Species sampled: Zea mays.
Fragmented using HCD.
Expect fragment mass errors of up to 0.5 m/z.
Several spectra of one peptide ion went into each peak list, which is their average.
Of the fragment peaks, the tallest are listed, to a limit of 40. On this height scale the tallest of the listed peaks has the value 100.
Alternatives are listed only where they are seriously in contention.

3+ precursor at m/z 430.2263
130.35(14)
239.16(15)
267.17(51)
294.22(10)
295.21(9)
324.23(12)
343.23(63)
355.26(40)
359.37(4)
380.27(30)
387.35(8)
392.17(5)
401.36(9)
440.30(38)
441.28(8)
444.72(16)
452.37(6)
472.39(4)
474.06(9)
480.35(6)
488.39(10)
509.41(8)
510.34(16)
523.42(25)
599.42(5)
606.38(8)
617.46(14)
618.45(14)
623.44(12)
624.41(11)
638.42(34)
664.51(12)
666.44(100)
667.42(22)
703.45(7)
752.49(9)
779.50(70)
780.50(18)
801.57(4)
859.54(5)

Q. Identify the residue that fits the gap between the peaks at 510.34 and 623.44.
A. Spacing 113.10 -> leucine or isoleucine (L/I), residue mass 113.08.

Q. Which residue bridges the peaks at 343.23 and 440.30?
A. It works out to 97.07, which fits proline (P) (residue mass 97.05).

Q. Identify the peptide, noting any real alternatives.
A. DARPPELHEPK - 99%

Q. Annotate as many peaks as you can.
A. 343.23 b3+, 355.26 y3-H2O+, 392.17 y10+++, 440.30 b4+, 441.28 b4+ isotope, 474.06 y8++, 510.34 y4+, 523.42 b9++, 606.38 y5-NH3+, 623.44 y5+, 666.44 b6+, 667.42 b6+ isotope, 752.49 y6+, 779.50 b7+, 780.50 b7+ isotope

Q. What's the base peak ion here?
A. mz=666.44; ion=b6+; description=the first 6 residues (DARPPE), charge 1+